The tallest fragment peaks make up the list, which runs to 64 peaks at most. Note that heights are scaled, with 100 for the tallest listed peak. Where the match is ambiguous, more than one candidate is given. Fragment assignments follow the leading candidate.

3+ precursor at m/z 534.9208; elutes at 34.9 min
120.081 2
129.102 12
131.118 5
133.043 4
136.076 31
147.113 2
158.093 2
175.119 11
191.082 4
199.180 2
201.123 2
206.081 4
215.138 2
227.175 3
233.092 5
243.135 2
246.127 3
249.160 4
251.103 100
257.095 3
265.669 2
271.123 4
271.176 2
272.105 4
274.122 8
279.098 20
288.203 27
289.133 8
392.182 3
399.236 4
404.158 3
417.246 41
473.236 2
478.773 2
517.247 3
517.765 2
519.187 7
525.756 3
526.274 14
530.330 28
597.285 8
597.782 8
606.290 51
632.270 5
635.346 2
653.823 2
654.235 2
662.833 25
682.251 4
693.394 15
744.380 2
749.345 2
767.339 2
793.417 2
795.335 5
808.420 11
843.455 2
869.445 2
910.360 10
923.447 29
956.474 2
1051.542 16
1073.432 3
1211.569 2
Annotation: 175.12 -> y1 +R; 288.20 -> y2 +L; 417.25 -> y3 +E; 530.33 -> y4 +I; 265.67 -> y4^2; 693.39 -> y5 +Y; 808.42 -> y6 +D; 923.45 -> y7 +D; 1051.54 -> y8 +K; 526.27 -> y8^2; 1211.57 -> y9 +C[Carbamidomethyl]; 606.29 -> y9^2; 662.83 -> y10^2 +I; 279.10 -> b2 +DY; 392.18 -> b3 +I; 795.34 -> b6 +C[Carbamidomethyl]KD; 910.36 -> b7 +D; 1073.43 -> b8 +Y; 158.09 -> y1-17; 271.18 -> y2-17; 399.24 -> y3-18; 517.77 -> y8-17^2; 597.29 -> y9-18^2; 597.78 -> y9-17^2; 653.82 -> y10-18^2; 251.10 -> a2; 767.34 -> a6; 215.14 -> int IE-28; 243.14 -> int IE; 246.13 -> int IC[Carbamidomethyl]-28; 274.12 -> int IC[Carbamidomethyl]; 289.13 -> int C[Carbamidomethyl]K; 404.16 -> int C[Carbamidomethyl]KD; 517.25 -> int IC[Carbamidomethyl]KD; 519.19 -> int C[Carbamidomethyl]KDD; 133.04 -> imm C(cam); 136.08 -> imm Y
Likeliest peptide: DYIC[Carbamidomethyl]KDDYIELR (prob. 99%)
Modifications: carbamidomethylation on C4
Chemical formula: C70H107N17O24S
Monoisotopic mass: 1601.7396 Da
Neutral mass: 1601.741 Da
Order not shown by the fragments: D1-Y2

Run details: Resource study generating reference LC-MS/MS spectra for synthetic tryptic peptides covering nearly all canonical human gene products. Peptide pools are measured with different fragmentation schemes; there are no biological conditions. Experimental condition: run type: standard. Fragmentation was carried out by HCD. Origin: chemical peptide synthesis.